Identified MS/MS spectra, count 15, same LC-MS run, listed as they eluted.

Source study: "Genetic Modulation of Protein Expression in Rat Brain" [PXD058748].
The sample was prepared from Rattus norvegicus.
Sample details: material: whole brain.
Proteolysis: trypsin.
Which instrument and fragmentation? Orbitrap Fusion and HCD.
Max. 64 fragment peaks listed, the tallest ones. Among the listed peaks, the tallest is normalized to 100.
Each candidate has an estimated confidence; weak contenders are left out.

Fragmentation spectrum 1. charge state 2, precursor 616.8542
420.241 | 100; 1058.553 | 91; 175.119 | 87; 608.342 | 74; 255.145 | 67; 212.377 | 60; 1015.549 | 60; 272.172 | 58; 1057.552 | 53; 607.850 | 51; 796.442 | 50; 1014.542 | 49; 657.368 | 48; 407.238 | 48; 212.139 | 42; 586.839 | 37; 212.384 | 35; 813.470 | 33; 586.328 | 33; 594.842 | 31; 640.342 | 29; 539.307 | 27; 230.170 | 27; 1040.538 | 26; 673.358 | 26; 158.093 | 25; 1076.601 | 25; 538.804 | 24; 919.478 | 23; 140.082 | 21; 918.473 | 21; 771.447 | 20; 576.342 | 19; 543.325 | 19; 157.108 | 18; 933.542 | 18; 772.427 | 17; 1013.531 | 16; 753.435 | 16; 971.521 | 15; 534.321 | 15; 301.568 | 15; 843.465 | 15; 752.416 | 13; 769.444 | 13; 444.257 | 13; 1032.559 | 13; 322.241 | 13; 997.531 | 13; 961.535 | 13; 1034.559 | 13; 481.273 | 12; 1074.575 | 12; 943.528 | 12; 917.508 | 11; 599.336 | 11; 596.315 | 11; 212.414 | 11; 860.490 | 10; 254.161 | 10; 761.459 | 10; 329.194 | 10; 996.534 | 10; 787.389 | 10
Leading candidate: [+304.2071]-DRNVATPR, firm
Matched peaks: y1-H2O (157.11), y1-NH3 (158.09), y1 (175.12), y2-H2O (254.16), y2-NH3 (255.15), y2 (272.17), y7++ (407.24), b1 (420.24), y4 (444.26), b6++ (481.27), y5 (543.33), b2 (576.34), prec-H2O++ (607.85), prec-NH3++ (608.34), y6-NH3 (640.34), y6 (657.37), b3-NH3 (673.36), b4-H2O (771.45), b4-NH3 (772.43), y7-NH3 (796.44), y7 (813.47), b5-NH3 (843.47), b5 (860.49), a6 (933.54), b6-H2O (943.53), b6 (961.54)

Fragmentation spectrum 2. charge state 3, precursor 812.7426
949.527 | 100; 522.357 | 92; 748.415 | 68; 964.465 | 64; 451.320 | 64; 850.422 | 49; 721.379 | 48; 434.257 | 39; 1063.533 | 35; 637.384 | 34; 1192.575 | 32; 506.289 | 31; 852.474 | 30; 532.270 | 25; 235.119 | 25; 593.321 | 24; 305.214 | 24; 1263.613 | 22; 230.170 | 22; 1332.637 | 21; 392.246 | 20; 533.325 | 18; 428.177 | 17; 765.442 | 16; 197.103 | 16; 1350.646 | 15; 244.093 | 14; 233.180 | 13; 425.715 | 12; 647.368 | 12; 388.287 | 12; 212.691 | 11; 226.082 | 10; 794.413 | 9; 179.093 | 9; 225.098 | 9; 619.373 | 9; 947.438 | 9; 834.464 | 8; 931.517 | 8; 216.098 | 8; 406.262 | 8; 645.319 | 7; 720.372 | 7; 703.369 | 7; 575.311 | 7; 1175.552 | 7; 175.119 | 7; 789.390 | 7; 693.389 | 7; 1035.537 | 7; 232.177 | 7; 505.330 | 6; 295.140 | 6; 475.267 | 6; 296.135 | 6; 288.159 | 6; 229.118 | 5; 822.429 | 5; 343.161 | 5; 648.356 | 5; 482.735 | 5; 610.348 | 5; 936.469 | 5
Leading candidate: [+304.2071]-SNSQENVEASHPSQDAK[+304.2071], firm
Matched peaks: internal SH-CO (197.10), internal SQ (216.10), internal SH (225.10), internal EN-H2O (226.08), internal VE (229.12), internal HP (235.12), internal EN (244.09), internal ASH (296.14), tag ion (305.21), internal ENV (343.16), b1 (392.25), internal PSQD (428.18), y1 (451.32), y6++ (475.27), y2-NH3 (505.33), b2 (506.29), y2 (522.36), b3-H2O (575.31), b3 (593.32), y3-H2O (619.37), y3 (637.38), a4 (693.39), b4-H2O (703.37), b4 (721.38), y4-NH3 (748.42), y4 (765.44), a5 (822.43), y5-H2O (834.46), b5 (850.42), y5 (852.47), y6-H2O (931.52), a6 (936.47), b6-NH3 (947.44), y6 (949.53), b6 (964.47), a7 (1035.54), b7 (1063.53), b8-NH3 (1175.55), b8 (1192.58), b9 (1263.61), b10-H2O (1332.64), b10 (1350.65)

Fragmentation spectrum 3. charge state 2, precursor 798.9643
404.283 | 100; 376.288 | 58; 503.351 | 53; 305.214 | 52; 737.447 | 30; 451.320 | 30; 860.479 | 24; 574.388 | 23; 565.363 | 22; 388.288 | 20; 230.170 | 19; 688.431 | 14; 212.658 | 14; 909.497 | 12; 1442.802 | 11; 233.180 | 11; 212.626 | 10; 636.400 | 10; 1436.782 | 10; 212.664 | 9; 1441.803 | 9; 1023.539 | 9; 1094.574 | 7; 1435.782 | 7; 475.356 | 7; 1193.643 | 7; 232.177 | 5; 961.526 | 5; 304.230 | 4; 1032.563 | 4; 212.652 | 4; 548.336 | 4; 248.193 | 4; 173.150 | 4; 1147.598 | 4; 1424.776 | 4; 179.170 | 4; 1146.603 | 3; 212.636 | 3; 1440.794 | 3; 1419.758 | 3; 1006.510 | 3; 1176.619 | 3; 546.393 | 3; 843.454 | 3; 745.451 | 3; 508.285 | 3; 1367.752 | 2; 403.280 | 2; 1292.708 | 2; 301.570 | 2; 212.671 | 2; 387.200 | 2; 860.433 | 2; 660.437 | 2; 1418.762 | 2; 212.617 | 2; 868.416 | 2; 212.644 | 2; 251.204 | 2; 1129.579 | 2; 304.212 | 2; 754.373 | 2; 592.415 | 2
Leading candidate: [+304.2071]-VVANGDTANK[+304.2071], firm
Matched peaks: tag ion (305.21), a1 (376.29), b1 (404.28), y1 (451.32), a2 (475.36), b2 (503.35), a3 (546.39), y2-NH3 (548.34), y2 (565.36), b3 (574.39), y3 (636.40), a4 (660.44), b4 (688.43), y4 (737.45), b5 (745.45), b6-NH3 (843.45), b6 (860.48), y6 (909.50), b7 (961.53), y7-NH3 (1006.51), y7 (1023.54), b8 (1032.56), y8 (1094.57), b9-NH3 (1129.58), b9 (1146.60), b9 M+1 (1147.60), y9-NH3 (1176.62), y9 (1193.64)

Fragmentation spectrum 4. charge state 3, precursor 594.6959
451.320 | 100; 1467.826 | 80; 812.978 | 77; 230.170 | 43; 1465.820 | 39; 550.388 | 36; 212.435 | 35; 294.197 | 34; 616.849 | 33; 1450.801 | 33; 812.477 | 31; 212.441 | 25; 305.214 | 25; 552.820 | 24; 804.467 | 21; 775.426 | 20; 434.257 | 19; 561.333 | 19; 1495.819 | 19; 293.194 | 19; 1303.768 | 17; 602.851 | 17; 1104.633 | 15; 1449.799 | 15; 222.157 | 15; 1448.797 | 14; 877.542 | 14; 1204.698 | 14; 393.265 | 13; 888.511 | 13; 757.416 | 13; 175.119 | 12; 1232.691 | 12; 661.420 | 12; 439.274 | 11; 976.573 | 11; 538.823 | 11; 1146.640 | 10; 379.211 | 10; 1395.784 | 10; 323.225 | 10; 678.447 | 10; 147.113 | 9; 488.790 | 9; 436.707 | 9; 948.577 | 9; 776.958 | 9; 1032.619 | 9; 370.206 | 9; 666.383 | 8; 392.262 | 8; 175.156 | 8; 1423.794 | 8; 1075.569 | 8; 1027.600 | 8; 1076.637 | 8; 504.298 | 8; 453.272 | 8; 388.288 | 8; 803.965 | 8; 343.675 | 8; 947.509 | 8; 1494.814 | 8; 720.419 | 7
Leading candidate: [+304.2071]-ERTTIAQQVK[+304.2071], firm
Matched peaks: tag ion (305.21), b1 (434.26), y5++ (439.27), y1 (451.32), b5++ (453.27), b6++ (488.79), y2 (550.39), b7++ (552.82), b8++ (616.85), y3-NH3 (661.42), b9++ (666.38), y3 (678.45), b4-NH3 (775.43), y5 (877.54), b5-NH3 (888.51), a6 (948.58), b6 (976.57), a7 (1076.64), b7 (1104.63), a8 (1204.70), b8 (1232.69)

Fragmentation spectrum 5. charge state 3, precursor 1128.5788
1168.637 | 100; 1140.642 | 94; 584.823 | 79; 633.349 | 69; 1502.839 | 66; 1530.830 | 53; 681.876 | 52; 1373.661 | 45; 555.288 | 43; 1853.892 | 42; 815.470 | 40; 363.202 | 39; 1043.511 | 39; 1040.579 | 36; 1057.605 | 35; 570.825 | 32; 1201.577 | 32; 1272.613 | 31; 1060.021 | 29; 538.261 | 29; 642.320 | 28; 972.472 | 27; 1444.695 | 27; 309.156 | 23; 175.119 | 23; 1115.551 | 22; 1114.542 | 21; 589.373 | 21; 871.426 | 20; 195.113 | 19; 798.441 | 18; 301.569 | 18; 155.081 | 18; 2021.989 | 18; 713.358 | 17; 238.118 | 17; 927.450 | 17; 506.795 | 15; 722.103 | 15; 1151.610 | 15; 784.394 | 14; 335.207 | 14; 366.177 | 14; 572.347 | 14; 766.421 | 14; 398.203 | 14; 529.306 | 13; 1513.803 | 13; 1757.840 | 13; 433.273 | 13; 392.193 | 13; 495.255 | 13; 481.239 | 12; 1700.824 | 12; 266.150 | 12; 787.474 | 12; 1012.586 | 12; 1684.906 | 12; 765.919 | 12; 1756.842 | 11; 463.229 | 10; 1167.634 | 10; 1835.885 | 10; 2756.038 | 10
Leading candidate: [+304.2071]-MLVSAAYQPPPPC[+57.0215]DSLSPERM[+15.9949]EK[+304.2071]R, good
Matched peaks: y1 (175.12), y6++ (584.82), y7++ (633.35), b7 (1040.58), y15++ (1060.02), a8 (1140.64), b8-NH3 (1151.61), b8 (1168.64), y14 (2021.99)

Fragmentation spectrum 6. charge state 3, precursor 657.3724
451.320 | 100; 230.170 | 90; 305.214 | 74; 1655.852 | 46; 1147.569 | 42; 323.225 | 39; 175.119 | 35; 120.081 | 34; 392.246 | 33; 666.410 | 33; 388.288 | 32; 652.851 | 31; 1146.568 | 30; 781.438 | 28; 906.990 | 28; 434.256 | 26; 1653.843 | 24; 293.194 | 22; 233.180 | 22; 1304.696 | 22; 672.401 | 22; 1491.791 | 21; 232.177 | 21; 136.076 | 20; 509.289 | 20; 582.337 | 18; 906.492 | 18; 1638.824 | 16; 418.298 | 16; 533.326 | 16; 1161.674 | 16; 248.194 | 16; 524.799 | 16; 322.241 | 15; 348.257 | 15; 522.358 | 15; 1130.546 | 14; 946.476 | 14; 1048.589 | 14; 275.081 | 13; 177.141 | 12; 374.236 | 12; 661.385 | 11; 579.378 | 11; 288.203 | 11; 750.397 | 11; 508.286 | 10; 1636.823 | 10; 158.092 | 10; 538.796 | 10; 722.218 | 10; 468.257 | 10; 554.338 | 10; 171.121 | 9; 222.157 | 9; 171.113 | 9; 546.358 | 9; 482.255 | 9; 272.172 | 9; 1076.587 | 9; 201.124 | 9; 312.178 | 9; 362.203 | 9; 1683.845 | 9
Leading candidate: [+304.2071]-ERVC[+57.0215]NLIDSGAK[+304.2071], good
Matched peaks: tag ion (305.21), b1 (434.26), y1 (451.32), b5++ (482.26), y2 (522.36), b6++ (538.80), y3 (579.38), b8++ (652.85), y4 (666.41), b3-NH3 (672.40), y5 (781.44), b5-NH3 (946.48), a6 (1048.59), b6 (1076.59), b8 (1304.70)

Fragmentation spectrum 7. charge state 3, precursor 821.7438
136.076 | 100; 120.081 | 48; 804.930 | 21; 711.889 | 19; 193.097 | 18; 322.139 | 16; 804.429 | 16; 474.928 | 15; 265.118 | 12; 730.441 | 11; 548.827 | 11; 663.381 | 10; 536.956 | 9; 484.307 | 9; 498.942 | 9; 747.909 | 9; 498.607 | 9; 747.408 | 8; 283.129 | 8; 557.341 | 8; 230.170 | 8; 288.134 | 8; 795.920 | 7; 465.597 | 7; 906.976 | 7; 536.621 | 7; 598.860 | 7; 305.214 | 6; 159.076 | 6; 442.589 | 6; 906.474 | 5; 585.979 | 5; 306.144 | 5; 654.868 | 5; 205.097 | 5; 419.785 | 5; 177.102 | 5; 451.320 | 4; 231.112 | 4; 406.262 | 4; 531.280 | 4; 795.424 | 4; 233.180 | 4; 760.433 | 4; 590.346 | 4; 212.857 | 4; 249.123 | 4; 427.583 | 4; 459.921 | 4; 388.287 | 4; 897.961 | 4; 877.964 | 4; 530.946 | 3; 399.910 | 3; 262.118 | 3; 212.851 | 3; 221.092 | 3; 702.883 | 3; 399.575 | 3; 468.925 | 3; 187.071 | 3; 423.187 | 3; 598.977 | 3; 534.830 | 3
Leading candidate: [+304.2071]-TK[+304.2071]EEM[+15.9949]ENANFGFTGYT, good
Matched peaks: imm F (120.08), imm Y (136.08), y2-H2O (265.12), y2 (283.13), internal GFT-H2O (288.13), tag ion (305.21), internal GFT (306.14), y3-H2O (322.14), b1 (406.26), b2++ (419.79), y4-H2O (423.19), b3++ (484.31), b4++ (548.83)

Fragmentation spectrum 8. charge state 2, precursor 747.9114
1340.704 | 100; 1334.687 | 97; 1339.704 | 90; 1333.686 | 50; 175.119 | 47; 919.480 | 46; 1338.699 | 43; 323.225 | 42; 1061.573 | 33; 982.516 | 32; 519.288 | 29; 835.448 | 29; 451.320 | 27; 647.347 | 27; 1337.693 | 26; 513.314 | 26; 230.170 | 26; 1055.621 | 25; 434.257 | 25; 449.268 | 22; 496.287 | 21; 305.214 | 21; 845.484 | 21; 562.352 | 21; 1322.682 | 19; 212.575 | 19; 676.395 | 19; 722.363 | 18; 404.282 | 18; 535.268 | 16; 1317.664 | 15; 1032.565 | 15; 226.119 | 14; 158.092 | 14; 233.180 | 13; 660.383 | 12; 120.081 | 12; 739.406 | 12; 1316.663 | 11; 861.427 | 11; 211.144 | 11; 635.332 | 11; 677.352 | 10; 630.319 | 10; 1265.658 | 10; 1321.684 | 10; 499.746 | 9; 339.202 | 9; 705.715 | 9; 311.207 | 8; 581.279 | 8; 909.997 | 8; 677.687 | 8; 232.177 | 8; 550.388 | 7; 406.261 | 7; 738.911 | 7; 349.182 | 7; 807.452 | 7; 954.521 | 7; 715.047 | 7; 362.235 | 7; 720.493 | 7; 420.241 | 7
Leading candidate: [+304.2071]-ESNSLFPAGIR, good
Matched peaks: imm F (120.08), y1-NH3 (158.09), y1 (175.12), internal PAG (226.12), tag ion (305.21), internal PAGI (339.20), a1 (406.26), b1 (434.26), y5-NH3 (496.29), y5 (513.31), b3 (635.33), y6 (660.38), b4 (722.36), prec-H2O++ (738.91), prec-NH3++ (739.41), a5 (807.45), b5 (835.45), a6 (954.52), b6 (982.52), y10 (1061.57)

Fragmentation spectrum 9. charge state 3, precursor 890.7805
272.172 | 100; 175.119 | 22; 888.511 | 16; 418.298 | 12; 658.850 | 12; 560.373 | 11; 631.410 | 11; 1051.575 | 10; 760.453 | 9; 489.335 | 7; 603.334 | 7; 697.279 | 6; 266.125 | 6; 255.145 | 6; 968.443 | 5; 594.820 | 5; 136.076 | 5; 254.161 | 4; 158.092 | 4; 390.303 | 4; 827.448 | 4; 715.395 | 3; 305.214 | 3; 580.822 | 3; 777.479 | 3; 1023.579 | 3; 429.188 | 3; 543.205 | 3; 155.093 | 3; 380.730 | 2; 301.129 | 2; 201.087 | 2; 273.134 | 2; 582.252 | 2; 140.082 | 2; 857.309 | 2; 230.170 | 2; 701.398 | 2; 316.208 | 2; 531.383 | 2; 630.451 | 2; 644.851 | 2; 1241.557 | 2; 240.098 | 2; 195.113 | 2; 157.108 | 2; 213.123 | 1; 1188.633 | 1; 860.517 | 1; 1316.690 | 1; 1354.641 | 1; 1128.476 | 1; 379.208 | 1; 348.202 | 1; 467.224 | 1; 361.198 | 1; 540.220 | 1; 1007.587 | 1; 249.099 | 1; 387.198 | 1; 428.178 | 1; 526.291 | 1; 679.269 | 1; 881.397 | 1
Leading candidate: [+304.2071]-LAAAEQYHQILC[+57.0215]PGPSQDDPR, firm
Matched peaks: imm Y (136.08), y1-H2O (157.11), y1-NH3 (158.09), y1 (175.12), internal AE (201.09), y2-H2O (254.16), y2-NH3 (255.15), internal HQ (266.13), y2 (272.17), internal YH-CO (273.13), internal YH (301.13), tag ion (305.21), internal HQI (379.21), y3 (387.20), a1 (390.30), b1 (418.30), internal PSQD (428.18), internal QYH (429.19), internal PGPSQ (467.22), b2 (489.34), internal PSQDD (543.21), b3 (560.37), internal PGPSQD (582.25), b8++ (594.82), b4 (631.41), b9++ (658.85), b10++ (715.40), b5 (760.45), a6 (860.52), b6 (888.51), y9 (968.44), a7 (1023.58), b7 (1051.58), y10 (1128.48), b8 (1188.63), y11 (1241.56), b9 (1316.69), y12 (1354.64)

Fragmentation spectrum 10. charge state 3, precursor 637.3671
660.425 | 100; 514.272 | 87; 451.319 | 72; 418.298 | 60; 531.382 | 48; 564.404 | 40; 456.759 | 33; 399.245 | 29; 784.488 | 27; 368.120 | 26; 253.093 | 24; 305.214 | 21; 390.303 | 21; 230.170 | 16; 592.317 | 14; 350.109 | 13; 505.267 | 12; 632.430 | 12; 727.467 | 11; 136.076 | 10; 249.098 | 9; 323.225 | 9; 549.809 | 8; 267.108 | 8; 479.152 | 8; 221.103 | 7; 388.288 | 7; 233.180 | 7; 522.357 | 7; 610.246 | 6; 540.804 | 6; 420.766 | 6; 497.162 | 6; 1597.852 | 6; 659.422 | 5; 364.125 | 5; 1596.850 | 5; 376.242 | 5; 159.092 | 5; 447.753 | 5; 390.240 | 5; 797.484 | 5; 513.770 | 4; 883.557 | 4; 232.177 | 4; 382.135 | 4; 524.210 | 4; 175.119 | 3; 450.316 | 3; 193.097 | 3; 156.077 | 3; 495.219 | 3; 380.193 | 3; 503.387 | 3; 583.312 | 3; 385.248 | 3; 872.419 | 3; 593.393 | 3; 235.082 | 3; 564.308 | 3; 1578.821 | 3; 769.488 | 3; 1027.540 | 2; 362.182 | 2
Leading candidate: [+304.2071]-ILEHDDVGYLK[+304.2071], firm
Matched peaks: imm Y (136.08), internal EH-H2O (249.10), internal HD (253.09), internal EH (267.11), tag ion (305.21), internal LEH-H2O (362.18), internal EHD-H2O (364.13), internal HDD (368.12), internal LEH (380.19), internal EHD (382.14), b4-H2O++ (390.24), a1 (390.30), b4++ (399.25), b1 (418.30), b5-H2O++ (447.75), y1 (451.32), b5++ (456.76), internal LEHD (495.22), internal EHDD (497.16), a2 (503.39), b6-H2O++ (505.27), b6++ (514.27), b2 (531.38), y2 (564.40), b8-H2O++ (583.31), b8++ (592.32), a3 (632.43), b3 (660.43), y3 (727.47), a4 (769.49), y4 (784.49), b4 (797.48), y5 (883.56), b6 (1027.54)

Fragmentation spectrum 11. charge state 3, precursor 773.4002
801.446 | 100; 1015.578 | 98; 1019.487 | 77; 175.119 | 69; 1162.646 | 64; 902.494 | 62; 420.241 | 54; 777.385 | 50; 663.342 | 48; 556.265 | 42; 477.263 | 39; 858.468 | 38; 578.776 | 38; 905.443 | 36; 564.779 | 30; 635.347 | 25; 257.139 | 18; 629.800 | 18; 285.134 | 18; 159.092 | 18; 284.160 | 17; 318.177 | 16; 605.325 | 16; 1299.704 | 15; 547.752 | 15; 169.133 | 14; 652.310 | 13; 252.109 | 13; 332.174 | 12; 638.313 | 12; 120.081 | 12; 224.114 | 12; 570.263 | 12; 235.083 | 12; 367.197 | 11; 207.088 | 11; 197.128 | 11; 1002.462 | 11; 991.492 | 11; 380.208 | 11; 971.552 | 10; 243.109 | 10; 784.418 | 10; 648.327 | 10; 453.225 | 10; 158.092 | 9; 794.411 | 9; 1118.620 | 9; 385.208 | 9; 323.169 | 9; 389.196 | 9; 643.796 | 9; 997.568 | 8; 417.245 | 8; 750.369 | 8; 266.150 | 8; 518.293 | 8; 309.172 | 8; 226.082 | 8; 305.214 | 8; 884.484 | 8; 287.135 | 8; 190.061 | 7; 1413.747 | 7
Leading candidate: [+304.2071]-DGWNQNHFITPVSTLER, firm
Matched peaks: imm F (120.08), y1-NH3 (158.09), imm W (159.09), internal PV-CO (169.13), y1 (175.12), internal PV (197.13), internal NH-CO (224.11), internal NQ (243.11), internal NH (252.11), internal HF-CO (257.14), internal PVS-H2O (266.15), internal PVS (284.16), internal HF (285.13), y2-NH3 (287.14), tag ion (305.21), internal TPVS (385.21), y3 (417.25), b1 (420.24), b2 (477.26), y4 (518.29), b7-NH3++ (570.26), b7++ (578.78), y5 (605.33), a3 (635.35), b8-NH3++ (643.80), b8++ (652.31), b3 (663.34), b10-H2O++ (750.37), b4 (777.39), y7-NH3 (784.42), y7 (801.45), y8-H2O (884.48), y8 (902.49), b5 (905.44), a6 (991.49), y9-H2O (997.57), b6-NH3 (1002.46), y9 (1015.58), b6 (1019.49), y10 (1162.65), y11 (1299.70), y12 (1413.75)

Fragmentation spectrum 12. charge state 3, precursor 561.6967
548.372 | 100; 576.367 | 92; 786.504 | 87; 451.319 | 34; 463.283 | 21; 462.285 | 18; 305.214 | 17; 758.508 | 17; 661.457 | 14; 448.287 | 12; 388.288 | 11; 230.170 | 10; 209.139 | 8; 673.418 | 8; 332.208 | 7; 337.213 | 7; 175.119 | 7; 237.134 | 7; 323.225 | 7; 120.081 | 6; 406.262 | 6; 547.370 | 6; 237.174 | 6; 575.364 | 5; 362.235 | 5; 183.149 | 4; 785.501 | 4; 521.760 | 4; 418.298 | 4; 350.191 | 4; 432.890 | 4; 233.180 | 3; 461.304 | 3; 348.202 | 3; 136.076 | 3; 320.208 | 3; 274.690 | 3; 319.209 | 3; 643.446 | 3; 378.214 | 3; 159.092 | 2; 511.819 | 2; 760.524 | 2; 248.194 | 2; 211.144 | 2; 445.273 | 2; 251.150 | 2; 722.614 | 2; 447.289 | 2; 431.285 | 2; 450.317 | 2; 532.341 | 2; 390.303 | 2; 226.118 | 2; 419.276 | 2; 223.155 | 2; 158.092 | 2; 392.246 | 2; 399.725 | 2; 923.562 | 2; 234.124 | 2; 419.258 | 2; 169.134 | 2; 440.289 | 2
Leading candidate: [+304.2071]-TGIPLHVLPK[+304.2071], firm
Matched peaks: internal IP-CO (183.15), internal HV-CO (209.14), internal IP (211.14), internal LH-CO (223.16), internal HV (237.13), internal LH (251.15), y2++ (274.69), tag ion (305.21), internal PLH (348.20), b1 (406.26), b2-H2O (445.27), y1 (451.32), b6++ (462.29), b2 (463.28), b7++ (511.82), y2 (548.37), b3 (576.37), y3-H2O (643.45), y3 (661.46), b4 (673.42), a5 (758.51), y4 (760.52), b5 (786.50), b6 (923.56)

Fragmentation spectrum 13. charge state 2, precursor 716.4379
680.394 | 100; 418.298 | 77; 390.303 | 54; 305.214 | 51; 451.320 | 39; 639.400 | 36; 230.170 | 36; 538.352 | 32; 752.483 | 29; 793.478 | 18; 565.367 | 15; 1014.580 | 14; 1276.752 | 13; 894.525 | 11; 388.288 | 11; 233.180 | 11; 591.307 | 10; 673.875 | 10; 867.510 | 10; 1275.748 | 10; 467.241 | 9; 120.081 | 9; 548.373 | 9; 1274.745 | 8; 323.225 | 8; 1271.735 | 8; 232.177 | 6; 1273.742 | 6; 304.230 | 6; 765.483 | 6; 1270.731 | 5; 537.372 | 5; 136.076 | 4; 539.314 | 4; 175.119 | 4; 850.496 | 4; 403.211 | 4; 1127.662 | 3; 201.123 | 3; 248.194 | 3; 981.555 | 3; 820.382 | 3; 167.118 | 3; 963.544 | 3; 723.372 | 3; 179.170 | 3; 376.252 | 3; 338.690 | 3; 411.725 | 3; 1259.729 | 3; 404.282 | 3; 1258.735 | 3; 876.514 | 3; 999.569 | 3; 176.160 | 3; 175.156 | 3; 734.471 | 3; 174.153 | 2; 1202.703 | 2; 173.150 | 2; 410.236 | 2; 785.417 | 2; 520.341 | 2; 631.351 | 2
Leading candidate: [+304.2071]-IFDITSK[+304.2071], firm
Matched peaks: imm F (120.08), tag ion (305.21), a1 (390.30), b1 (418.30), y1 (451.32), y2-H2O (520.34), a2 (537.37), y2 (538.35), b2 (565.37), y3 (639.40), b3 (680.39), y4-H2O (734.47), y4 (752.48), a4 (765.48), b4 (793.48), y5 (867.51), b5-H2O (876.51), b5 (894.53), b6-H2O (963.54), b6 (981.56), y6 (1014.58)

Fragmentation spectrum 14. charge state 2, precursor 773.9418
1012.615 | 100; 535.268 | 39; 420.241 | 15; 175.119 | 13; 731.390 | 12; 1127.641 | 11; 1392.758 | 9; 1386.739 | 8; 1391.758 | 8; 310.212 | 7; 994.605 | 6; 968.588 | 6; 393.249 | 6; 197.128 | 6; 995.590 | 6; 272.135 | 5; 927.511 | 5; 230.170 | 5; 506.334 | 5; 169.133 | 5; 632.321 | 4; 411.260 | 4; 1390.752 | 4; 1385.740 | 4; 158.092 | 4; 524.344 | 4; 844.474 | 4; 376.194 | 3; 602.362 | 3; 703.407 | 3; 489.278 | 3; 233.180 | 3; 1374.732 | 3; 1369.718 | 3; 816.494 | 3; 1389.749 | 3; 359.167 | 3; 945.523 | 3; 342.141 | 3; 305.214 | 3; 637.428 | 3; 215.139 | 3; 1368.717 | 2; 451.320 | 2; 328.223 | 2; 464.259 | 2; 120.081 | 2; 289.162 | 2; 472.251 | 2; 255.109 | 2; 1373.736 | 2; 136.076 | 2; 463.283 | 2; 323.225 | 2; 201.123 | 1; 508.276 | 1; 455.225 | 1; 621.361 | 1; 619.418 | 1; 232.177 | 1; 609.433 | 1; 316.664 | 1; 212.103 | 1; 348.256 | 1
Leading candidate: [+304.2071]-DDPVLTLLSNR, firm
Matched peaks: y1-NH3 (158.09), internal PV-CO (169.13), y1 (175.12), internal PV (197.13), internal LS (201.12), internal LT (215.14), y2-NH3 (272.14), y2 (289.16), tag ion (305.21), internal PVL (310.21), internal LTL (328.22), y3-NH3 (359.17), y3 (376.19), internal PVLT (411.26), b1 (420.24), y4-NH3 (472.25), y4 (489.28), internal PVLTL (524.34), b2 (535.27), y5 (602.36), b3 (632.32), internal PVLTLL (637.43), y6 (703.41), b4 (731.39), y7 (816.49), b5 (844.47), b6-H2O (927.51), b6 (945.52), y9-H2O (994.61), y9-NH3 (995.59), y9 (1012.62), y10 (1127.64)

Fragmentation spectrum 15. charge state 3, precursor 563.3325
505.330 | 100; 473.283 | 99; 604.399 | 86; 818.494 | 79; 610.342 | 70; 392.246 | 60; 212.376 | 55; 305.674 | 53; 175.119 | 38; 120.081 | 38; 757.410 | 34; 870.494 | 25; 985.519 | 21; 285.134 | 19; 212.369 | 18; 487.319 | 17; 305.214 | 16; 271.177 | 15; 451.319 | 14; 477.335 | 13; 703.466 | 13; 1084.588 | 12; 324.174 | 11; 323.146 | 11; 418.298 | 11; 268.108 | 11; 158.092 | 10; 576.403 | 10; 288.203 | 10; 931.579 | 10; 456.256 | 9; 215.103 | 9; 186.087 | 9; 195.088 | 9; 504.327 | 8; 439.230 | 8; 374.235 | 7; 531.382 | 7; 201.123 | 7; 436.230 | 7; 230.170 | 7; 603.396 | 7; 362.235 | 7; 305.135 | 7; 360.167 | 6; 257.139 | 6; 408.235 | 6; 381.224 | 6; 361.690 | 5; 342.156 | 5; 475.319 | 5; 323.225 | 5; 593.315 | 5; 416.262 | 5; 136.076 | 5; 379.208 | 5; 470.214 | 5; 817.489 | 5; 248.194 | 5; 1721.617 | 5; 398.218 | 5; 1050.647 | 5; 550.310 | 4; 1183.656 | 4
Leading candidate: [+304.2071]-SIVVDLFHGQLR, firm
Matched peaks: imm F (120.08), y1-NH3 (158.09), y1 (175.12), internal GQ (186.09), internal HG (195.09), internal VD (215.10), internal FH-CO (257.14), y2-NH3 (271.18), internal FH (285.13), y2 (288.20), tag ion (305.21), y5++ (305.67), internal HGQ (323.15), internal FHG (342.16), y6++ (379.21), b1 (392.25), internal LFH (398.22), y3 (416.26), internal HGQL (436.23), y4-NH3 (456.26), internal FHGQ (470.21), y4 (473.28), a2 (477.34), b2-H2O (487.32), b2 (505.33), a3 (576.40), y5-NH3 (593.32), b3 (604.40), y5 (610.34), b4 (703.47), y6 (757.41), b5 (818.49), y7 (870.49), b6 (931.58), y8 (985.52), y9 (1084.59), y10 (1183.66)